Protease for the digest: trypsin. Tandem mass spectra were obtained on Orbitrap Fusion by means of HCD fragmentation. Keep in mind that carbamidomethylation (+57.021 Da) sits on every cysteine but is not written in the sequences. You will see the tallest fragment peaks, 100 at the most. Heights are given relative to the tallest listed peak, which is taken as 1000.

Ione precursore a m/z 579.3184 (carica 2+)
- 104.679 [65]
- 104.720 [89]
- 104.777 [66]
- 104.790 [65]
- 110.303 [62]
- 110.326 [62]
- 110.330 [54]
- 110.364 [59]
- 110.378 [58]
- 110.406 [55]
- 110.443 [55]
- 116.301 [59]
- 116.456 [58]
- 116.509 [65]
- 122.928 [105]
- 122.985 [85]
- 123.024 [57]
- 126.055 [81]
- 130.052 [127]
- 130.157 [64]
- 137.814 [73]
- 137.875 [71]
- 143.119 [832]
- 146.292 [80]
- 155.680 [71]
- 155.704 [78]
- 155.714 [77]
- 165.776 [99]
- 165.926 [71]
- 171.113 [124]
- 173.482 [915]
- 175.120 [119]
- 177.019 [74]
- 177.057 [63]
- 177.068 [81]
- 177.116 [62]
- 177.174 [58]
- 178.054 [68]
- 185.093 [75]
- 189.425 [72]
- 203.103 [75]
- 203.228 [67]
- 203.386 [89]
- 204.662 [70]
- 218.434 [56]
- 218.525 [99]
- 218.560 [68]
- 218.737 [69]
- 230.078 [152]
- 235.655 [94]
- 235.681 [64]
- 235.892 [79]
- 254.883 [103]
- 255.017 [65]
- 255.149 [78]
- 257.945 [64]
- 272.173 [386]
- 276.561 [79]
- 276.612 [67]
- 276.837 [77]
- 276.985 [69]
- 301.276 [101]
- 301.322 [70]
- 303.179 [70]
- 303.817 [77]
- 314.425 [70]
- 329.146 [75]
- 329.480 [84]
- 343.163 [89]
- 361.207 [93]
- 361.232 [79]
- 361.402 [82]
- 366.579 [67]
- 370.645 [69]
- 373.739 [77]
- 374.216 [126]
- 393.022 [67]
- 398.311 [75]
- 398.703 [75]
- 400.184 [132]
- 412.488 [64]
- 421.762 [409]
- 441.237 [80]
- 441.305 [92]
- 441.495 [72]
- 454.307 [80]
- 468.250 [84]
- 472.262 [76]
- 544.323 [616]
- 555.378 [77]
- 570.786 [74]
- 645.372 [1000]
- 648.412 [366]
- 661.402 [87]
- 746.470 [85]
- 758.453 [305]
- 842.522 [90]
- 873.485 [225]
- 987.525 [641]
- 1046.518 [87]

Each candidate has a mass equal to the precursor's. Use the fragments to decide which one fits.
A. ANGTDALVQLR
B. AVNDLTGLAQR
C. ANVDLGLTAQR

B, sequence AVNDLTGLAQR. Matched b and y ions per candidate: 1 for A, 10 for B and 7 for C.

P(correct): 0.99
What each peak is: 143.12 -> a2; 171.11 -> b2; 175.12 -> y1; 303.18 -> y2; 329.15 -> internal VND; 343.16 -> internal NDL; 374.22 -> y3; 400.18 -> b4; 544.32 -> y5; 645.37 -> y6; 758.45 -> y7; 873.49 -> y8; 987.53 -> y9